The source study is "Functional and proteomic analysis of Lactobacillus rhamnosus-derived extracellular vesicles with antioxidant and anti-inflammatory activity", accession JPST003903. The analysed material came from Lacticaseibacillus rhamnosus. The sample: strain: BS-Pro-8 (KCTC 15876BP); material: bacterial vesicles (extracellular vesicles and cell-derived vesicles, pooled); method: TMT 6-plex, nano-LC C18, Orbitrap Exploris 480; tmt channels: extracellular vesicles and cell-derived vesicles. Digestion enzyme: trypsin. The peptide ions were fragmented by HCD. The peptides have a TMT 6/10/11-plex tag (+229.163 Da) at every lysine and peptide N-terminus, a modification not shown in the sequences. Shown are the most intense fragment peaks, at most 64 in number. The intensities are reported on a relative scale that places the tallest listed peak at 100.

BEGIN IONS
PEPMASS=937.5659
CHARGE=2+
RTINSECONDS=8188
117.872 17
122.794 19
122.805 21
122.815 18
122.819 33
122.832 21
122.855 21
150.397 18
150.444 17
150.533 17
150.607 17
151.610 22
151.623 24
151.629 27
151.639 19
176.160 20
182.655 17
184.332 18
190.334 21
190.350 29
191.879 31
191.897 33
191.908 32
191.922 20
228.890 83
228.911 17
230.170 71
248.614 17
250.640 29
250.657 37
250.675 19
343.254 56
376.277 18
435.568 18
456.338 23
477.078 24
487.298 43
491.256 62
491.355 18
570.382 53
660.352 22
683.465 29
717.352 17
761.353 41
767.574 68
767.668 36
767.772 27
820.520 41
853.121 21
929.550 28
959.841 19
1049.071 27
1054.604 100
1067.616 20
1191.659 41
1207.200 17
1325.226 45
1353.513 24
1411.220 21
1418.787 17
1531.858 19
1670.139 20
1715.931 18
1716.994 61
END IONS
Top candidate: IINLHPALLPSFPGR
Confidence: 90%
Also possible: none
Formula: C86[13C]4H145N22[15N]O20
Error: +1.7 ppm
Share of listed intensity explained: 25%
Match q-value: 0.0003
Protein: Phosphoribosylglycinamide formyltransferase (purN, A0AAQ2MY29)
Protein positions: 103-117
Taxon: Lacticaseibacillus rhamnosus
Measured neutral mass: 1873.117 Da
Order not shown by the fragments: P6-L9, P10-R15
Matched peaks:
| m/z | ion |
|---|---|
| 230.170 | cleaved tag |
| 343.254 | b1 |
| 456.338 | b2 |
| 570.382 | b3 |
| 660.352 | y6 |
| 683.465 | b4 |
| 820.520 | b5 |
| 1054.604 | y10 |
| 1191.659 | y11 |
| 1418.787 | y13 |
| 1531.858 | y14 |